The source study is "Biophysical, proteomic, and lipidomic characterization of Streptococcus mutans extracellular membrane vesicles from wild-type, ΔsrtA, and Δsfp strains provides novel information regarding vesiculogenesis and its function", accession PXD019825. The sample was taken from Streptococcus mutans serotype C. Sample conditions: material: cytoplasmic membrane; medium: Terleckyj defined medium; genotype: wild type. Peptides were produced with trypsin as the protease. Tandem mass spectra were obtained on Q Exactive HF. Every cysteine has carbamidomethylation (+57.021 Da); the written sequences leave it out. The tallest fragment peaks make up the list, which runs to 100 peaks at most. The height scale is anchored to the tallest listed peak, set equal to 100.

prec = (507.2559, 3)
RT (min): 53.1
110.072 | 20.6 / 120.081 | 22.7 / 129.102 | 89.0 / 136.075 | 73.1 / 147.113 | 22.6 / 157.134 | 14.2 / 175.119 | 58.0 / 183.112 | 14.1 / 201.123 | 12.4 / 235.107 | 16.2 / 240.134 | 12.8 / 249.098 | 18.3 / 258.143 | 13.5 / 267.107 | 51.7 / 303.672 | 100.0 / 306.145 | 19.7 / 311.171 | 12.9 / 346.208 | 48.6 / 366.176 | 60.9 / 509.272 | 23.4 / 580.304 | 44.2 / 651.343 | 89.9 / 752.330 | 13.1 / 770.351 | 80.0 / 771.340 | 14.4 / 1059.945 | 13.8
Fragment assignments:
  147.113 y(1)
  346.208 y(3)
  509.272 y(4)
  580.304 y(5)
  651.343 y(6)
  267.107 b(2)
  366.176 b(3)
  770.351 b(6)
  129.102 y(1)-H2O
  258.143 y(2)-NH3
  249.098 b(2)-H2O
  752.330 b(6)-H2O
  235.107 AY internal
  306.145 AAY internal
  110.072 imm(H)
  120.081 imm(F)
  136.075 imm(Y)
Possible peptides:
  EHVFQEVAAYAQK	99%
Modified residues: none | Molecular formula: C69H102N18O21 | Calculated monoisotopic mass: 1518.7467 Da | Precursor mass error: -0.5 ppm | Share of listed intensity explained: 74% | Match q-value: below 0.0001 | Protein's organism: Streptococcus mutans